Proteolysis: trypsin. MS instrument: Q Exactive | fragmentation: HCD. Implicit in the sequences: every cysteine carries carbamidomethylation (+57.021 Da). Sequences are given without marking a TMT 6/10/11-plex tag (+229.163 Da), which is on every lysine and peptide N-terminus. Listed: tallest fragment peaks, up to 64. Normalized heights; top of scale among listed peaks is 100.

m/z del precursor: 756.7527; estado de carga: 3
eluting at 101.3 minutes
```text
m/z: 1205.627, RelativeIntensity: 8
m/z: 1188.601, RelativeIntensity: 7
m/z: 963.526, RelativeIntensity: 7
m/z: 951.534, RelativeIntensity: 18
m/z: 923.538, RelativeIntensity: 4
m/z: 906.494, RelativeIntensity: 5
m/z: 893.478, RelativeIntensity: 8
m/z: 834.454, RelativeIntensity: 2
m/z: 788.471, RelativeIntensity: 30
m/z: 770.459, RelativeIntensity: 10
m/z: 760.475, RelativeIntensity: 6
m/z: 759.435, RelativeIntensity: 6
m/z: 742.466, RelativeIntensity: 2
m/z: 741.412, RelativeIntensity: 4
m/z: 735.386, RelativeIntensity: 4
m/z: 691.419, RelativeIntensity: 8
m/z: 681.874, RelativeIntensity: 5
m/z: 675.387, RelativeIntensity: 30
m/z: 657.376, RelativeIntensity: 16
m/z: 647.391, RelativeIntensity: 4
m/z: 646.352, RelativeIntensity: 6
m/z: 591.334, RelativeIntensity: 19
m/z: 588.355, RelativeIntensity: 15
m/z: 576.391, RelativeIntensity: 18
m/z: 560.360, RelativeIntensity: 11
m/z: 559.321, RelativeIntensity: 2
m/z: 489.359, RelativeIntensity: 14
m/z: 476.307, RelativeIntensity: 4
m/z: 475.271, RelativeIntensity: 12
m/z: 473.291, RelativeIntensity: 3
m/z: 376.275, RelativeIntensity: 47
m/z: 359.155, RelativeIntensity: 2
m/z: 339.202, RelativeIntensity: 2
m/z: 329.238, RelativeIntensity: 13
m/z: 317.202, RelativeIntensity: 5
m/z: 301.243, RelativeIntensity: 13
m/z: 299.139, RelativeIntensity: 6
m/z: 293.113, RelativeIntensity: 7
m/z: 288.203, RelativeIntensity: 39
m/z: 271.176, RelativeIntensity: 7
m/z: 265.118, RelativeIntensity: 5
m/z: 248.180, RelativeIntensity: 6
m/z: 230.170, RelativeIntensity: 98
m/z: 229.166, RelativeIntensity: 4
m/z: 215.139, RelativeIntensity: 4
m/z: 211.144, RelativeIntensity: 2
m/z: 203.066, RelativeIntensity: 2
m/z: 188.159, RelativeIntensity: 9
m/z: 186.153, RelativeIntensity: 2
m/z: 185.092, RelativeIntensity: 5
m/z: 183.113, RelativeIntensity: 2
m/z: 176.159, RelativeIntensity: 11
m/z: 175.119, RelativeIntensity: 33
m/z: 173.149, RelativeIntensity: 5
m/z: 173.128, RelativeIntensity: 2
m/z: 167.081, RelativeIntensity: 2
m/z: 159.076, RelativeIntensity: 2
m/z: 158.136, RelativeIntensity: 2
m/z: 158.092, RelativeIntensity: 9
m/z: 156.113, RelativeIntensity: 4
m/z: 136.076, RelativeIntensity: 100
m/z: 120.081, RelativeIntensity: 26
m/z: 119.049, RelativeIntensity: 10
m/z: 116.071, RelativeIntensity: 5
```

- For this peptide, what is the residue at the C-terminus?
  Arginine [R].

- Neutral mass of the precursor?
  Neutral mass: 2267.236 Da; formula: (m/z − 1.00728) × 3.

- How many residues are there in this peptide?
  16 residues in total.

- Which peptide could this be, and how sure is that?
  VFDKDQNGFISAAELR
Match confidence: 99%

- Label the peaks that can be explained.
  175.119: y1 | 288.203: y2 | 559.321: y5 | 646.352: y6 | 759.435: y7 | 963.526: y9 | 1205.627: y11 | 329.238: b1 | 476.307: b2 | 591.334: b3 | 681.874: b8 2+ | 158.092: y1-NH3 | 271.176: y2-NH3 | 1188.601: y11-NH3 | 301.243: a1 | 359.155: internal SAAE | 735.386: internal FDKD | 120.081: immonium F | 230.170: intact tag

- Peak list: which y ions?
  y1, y2, y5, y6, y7, y9 and y11.

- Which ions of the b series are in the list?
  b1, b2, b3 and b8.